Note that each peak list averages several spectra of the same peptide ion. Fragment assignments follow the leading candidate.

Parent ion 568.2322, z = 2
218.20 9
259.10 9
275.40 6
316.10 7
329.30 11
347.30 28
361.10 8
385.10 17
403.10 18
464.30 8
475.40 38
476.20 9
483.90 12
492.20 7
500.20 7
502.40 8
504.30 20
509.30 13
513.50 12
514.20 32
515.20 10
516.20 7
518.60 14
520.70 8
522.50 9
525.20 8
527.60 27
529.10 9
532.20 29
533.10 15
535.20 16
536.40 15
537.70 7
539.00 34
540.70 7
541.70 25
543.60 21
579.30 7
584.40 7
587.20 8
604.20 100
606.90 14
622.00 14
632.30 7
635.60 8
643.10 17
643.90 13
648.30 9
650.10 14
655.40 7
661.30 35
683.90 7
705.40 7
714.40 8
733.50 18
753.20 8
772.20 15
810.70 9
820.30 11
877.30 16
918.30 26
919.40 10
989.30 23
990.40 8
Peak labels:
ion	m/z
y2	218.20
y3	347.30
y4	475.40
y5	604.20
y6	733.50
y7	820.30
y8	877.30
b2	259.10
b3	316.10
b4	403.10
b5	532.20
b6	661.30
b8	918.30
b9	989.30
b4-H2O	385.10
b5-H2O	514.20
b7-NH3	772.20
y4 iso1	476.20
b8 iso1	919.40
b9 iso1	990.40
Putative IDs: {"Q(pyro)M(ox)GSEEQEAK": "99%"}
Theoretical neutral mass: 1134.4499 Da | Explained intensity: 47% | Backbone bonds with an ion: 8 of 9 | Organism: Escherichia coli | Residues whose order the peaks leave open: Q1-M2

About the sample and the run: The sample was prepared from Escherichia coli. Fragmentation | CID. Fragments were measured at unit resolution, so match them within 0.5 m/z.